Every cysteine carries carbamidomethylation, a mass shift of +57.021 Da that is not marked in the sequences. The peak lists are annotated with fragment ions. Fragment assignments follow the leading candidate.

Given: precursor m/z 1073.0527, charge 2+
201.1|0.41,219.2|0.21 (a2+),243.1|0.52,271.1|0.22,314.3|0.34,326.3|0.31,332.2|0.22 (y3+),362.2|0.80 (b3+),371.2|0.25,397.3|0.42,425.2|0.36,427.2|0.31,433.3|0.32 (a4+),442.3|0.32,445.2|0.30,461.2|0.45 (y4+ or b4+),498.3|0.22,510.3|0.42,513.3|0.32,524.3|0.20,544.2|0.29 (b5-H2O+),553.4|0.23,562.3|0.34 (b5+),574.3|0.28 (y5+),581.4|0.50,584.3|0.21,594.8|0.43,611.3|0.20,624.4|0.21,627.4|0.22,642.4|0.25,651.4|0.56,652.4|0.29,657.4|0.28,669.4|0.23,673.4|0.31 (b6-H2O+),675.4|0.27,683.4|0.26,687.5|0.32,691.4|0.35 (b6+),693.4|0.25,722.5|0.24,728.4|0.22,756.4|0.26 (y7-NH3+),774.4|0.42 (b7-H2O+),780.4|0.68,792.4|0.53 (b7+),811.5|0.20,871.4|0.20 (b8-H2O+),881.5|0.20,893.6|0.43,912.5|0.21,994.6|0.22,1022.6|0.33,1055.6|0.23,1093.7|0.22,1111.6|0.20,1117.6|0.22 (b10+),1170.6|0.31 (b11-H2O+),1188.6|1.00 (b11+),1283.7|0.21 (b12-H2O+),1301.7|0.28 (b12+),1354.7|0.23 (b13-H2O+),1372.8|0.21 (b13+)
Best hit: FVDVTETPLDALAAQLEAEL
P(correct): 0.99
PTMs: none | Molecular formula: C96H153N21O34 | Theoretical neutral mass: 2144.0889 Da | Precursor mass error: +0.9 ppm | Share of listed intensity explained: 36% | Cleavages seen: 10 of 19 | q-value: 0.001 | Residues whose order the peaks leave open: F1-D3, V4-T5, P8-D10, A14-Q15, L16-E17, A18-L20

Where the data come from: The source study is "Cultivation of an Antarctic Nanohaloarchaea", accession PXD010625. Sample conditions: run type: fraction series; organism: Candidatus Nanohaloarchaeum antarcticus with Halorubrum lacusprofundi (enrichment co-culture); material: cells (whole cell protein extract); extract: SDS-PAGE gel slice, in-gel trypsin digest; fraction: gel slice below 52 kDa. Protease used: trypsin. For these measurements the instrument was Orbitrap Fusion Lumos. Expect fragment mass errors of up to 0.5 m/z.